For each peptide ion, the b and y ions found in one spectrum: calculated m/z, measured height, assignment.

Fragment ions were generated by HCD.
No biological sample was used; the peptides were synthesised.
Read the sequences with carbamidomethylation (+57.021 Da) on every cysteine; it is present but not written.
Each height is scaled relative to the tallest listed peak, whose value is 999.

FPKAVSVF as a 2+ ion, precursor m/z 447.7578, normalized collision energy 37
166.0863 999 <y1>
245.1284 91 <b2>
265.1547 39 <y2>
373.2234 68 <b3>
374.2236 20 <y7(2+)>
444.2605 126 <b4>
543.3289 74 <b5>
630.3610 287 <b6>
729.4294 106 <b7>
747.4399 22 <y7>

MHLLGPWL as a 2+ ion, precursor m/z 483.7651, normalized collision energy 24
132.1019 683 <y1>
269.1067 120 <b2>
318.1812 162 <y2>
325.1782 127 <b6(2+)>
382.1907 227 <b3>
415.2340 76 <y3>
418.2178 221 <b7(2+)>
472.2554 83 <y4>
495.2748 257 <b4>
552.2963 482 <b5>
649.3490 376 <b6>
835.4283 999 <b7>

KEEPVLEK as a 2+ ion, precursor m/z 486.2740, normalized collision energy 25
147.1128 724 <y1>
258.1448 221 <b2>
276.1554 213 <y2>
387.1874 79 <b3>
389.2395 67 <y3>
583.3086 100 <b5>
585.3607 365 <y5>
696.3926 257 <b6>
714.4033 375 <y6>
825.4352 587 <b7>
843.4458 999 <y7>